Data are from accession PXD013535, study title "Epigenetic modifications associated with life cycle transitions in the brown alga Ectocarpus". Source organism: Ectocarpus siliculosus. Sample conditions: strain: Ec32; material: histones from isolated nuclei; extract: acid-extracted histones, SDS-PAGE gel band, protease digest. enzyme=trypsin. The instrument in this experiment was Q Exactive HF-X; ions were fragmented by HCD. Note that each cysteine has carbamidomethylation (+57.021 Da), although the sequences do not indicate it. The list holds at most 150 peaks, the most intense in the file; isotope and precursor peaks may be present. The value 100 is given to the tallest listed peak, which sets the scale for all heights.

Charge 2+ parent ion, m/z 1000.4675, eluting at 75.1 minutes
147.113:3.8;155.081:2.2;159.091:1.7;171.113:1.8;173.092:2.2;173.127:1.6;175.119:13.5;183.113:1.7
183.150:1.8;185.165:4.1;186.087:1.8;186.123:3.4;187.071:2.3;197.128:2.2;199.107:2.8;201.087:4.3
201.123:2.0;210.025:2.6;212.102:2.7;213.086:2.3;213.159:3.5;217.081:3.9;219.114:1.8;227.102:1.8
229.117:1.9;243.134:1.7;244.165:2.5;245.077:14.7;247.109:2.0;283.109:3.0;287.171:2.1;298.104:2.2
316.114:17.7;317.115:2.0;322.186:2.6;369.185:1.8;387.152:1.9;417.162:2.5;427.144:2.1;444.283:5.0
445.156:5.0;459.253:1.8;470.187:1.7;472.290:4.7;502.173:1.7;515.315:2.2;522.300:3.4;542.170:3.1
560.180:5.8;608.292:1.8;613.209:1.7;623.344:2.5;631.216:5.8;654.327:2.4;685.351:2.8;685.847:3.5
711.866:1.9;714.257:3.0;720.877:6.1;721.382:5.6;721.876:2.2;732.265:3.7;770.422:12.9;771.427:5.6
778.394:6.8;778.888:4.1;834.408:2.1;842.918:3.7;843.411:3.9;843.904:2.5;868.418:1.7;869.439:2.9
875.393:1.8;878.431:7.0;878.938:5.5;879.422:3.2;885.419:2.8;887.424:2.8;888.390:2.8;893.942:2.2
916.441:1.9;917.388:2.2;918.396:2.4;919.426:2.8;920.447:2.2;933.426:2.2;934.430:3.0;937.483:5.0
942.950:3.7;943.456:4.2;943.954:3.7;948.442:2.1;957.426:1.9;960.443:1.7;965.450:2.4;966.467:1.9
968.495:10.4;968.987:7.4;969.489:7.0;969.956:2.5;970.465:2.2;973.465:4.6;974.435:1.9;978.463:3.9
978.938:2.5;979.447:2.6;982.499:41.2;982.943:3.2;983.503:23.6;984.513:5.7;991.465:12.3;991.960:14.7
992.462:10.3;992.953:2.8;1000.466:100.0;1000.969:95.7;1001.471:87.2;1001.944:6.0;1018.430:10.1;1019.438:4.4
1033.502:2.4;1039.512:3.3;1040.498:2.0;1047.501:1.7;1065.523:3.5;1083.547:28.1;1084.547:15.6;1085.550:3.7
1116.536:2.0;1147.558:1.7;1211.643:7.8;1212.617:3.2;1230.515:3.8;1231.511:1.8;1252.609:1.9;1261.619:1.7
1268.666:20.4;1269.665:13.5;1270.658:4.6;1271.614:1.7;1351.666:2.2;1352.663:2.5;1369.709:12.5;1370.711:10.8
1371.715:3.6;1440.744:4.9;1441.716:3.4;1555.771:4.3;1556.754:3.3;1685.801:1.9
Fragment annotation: y1 175.119, y2 322.186, y4 522.300, y5 623.344, y6 770.422, y8 982.499, y9 1083.547, y10 1211.643, y11 1268.666, y12 1369.709, y12++ 685.351, y13 1440.744, y13++ 720.877, y14 1555.771, y14++ 778.394, y15++ 842.918, y16++ 878.431, y17++ 942.950, b2 245.077, b3 316.114, b4 445.156, b5 560.180, b6 631.216, b7 732.265, b9 917.388, b10 1018.430, b12 1230.515, y7-NH3 868.418, y9-H2O 1065.523, y13-H2O++ 711.866, y15-NH3++ 834.408, y17-NH3++ 934.430, b3-H2O 298.104, b4-H2O 427.144, b5-H2O 542.170, b6-H2O 613.209, b7-H2O 714.257, a2 217.081, a4 417.162, prec-H2O++ 991.465, prec++ 1000.466, AT-H2O internal 155.081, TP-CO internal 171.113, AT internal 173.092, SL-CO internal 173.127, SL-H2O internal 183.113, GK internal 186.123, DA internal 187.071, TP internal 199.107, EA internal 201.087, SL internal 201.123, PD internal 213.086, TGK internal 287.171, AEDA internal 387.152, b3 13C 317.115, y12++ 13C 685.847, y13++ 13C 721.382, y6 13C 771.427, y16++ 13C 878.938, b9 13C 918.396, y17++ 13C 943.456, y17++ 13C2 943.954, y8 13C 983.503, y8 13C2 984.513, prec-H2O++ 13C 991.960, prec-H2O++ 13C2 992.462, prec++ 13C 1000.969, prec++ 13C2 1001.471, b10 13C 1019.438, y9 13C 1084.547, y9 13C2 1085.550, b12 13C 1231.511, y11 13C 1269.665, y11 13C2 1270.658, y12 13C 1370.711, y12 13C2 1371.715
Rank 1: DEAEDATGKTPDFTSLFR
Confidence in the match: confident, 99%
Modified residues: none | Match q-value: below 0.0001 | Precursor neutral mass: 1998.920 Da | Residues the ladder does not order: P11-D12, S15-L16